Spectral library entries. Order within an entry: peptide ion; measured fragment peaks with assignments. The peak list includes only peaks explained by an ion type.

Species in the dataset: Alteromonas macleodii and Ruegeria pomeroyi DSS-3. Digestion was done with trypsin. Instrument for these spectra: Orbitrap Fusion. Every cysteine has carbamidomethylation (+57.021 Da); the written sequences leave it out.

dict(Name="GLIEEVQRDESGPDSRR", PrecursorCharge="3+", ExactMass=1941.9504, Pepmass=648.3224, peak_list=[(171.1129,280,"b2"),(175.1188,1000,"y1"),(209.6296,747,"y3++"),(284.1969,162,"b3"),(344.1780,115,"y6++"),(387.6962,535,"y7++"),(418.2523,219,"y3"),(443.2126,155,"y8-H2O++"),(452.2178,638,"y8++"),(591.6217,495,"y15+++"),(629.3146,145,"y16+++"),(642.3167,155,"precursor-H2O+++"),(643.3024,159,"y11-NH3++"),(692.8322,124,"y12-NH3++"),(701.3486,133,"y12++"),(757.3550,315,"y7-NH3"),(765.8649,156,"y13++"),(821.3774,264,"y14-H2O++"),(821.8746,521,"y14-NH3++"),(830.3854,301,"y14++"),(877.9252,159,"y15-H2O++"),(878.4233,361,"y15-NH3++"),(886.9261,168,"y15++"),(1040.5371,347,"b9"),(1169.5778,133,"b10"),(1525.7047,152,"b14")])
ID confidence: secure, 99%